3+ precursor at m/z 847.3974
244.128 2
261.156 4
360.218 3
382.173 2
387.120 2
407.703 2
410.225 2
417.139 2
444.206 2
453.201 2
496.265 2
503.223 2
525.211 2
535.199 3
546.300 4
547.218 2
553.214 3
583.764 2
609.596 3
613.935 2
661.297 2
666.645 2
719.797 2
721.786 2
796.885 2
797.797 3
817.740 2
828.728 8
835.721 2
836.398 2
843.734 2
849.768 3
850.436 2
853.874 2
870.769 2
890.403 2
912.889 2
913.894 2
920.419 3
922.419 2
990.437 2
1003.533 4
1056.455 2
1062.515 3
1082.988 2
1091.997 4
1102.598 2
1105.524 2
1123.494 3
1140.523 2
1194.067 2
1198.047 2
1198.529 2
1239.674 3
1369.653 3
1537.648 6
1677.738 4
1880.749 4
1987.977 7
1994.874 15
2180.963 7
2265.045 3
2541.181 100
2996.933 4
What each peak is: 261.156 = y2 +NK | 360.218 = y3 +V | 546.300 = y4 +W | 1003.533 = y8 | 1102.598 = y9 +V | 1239.674 = y10 +H | 1987.977 = y17 | 553.214 = b5 | 719.797 = b13^2 | 1537.648 = b14 +V | 912.889 = b16^2 +TW | 1994.874 = b18 +GI | 2180.963 = b19 +W | 1140.523 = b20^2 +V | 244.128 = y2-NH3 | 535.199 = b5-H2O
Suggested sequence: GPC(+57.02)THGSHVAC(+57.02)HHVTWGIWVNK
How sure: 90%
Theoretical neutral mass: 2539.1750 Da; Error: -1.8 ppm; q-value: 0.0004; Precursor neutral mass: 2539.170 Da; Order not shown by the fragments: G1-H5, G6-H12, T15-W16, G17-I18, N21-K22

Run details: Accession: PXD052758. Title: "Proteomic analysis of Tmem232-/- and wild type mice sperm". Organism of origin: Mus musculus. The sample: material: sperm from caudal epididymis; time: 8 weeks old; multiplexed genotypes: Tmem232 knockout and wild type. The proteins had been digested by trypsin. Source instrument: timsTOF Pro. Where isotope peaks gave a fragment's charge, it was converted to its singly charged m/z.